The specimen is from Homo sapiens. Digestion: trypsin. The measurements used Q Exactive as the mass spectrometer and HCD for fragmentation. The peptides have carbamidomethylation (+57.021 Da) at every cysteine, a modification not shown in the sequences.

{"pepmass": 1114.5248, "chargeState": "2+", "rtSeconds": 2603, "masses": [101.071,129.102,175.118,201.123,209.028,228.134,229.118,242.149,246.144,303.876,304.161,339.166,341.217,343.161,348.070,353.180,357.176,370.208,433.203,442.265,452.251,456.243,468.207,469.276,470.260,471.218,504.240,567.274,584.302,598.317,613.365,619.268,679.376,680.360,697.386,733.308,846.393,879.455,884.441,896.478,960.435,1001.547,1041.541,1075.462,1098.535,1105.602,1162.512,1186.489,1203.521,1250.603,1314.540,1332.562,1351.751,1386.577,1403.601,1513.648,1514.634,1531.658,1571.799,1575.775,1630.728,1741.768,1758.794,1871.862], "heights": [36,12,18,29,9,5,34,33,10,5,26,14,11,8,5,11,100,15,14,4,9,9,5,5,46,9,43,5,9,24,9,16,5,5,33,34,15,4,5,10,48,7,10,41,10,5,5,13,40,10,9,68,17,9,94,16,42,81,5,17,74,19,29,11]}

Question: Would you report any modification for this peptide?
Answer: Negative.

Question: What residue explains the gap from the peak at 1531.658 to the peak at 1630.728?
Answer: Difference 99.070, in line with valine (V) (residue mass 99.068).

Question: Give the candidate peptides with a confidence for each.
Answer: {"DLQLQVQAEQDNLNDAEER": 0.99}

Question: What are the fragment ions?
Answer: 101.071 (imm. Q) | 175.118 (y1) | 201.123 (a2) | 228.134 (internal QV) | 229.118 (b2) | 242.149 (internal LQ) | 304.161 (y2) | 339.166 (b3-H2O) | 341.217 (internal LQV) | 343.161 (internal DNL) | 357.176 (b3) | 370.208 (internal QLQ) | 433.203 (y3) | 442.265 (a4) | 452.251 (b4-H2O) | 469.276 (internal QLQV) | 470.260 (b4) | 471.218 (internal QDNL) | 504.240 (y4) | 598.317 (b5) | 619.268 (y5) | 679.376 (b6-H2O) | 680.360 (b6-NH3) | 697.386 (b6) | 733.308 (y6) | 846.393 (y7) | 879.455 (b8-NH3) | 896.478 (b8) | 960.435 (y8) | 1075.462 (y9) | 1186.489 (y10-NH3) | 1203.521 (y10) | 1250.603 (b11-H2O) | 1314.540 (y11-H2O) | 1332.562 (y11) | 1386.577 (y12-NH3) | 1403.601 (y12) | 1513.648 (y13-H2O) | 1514.634 (y13-NH3) | 1531.658 (y13) | 1630.728 (y14) | 1741.768 (y15-NH3) | 1758.794 (y15) | 1871.862 (y16)

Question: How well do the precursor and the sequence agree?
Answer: theoretical_mz=1114.5249; error=-0.1 ppm.

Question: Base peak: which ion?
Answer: The peak at m/z 357.176 is b3: the first 3 residues (DLQ), charge 1+.

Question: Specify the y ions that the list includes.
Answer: y1, y2, y3, y4, y5, y6, y7, y8, y9, y10, y11, y12, y13, y14, y15 and y16.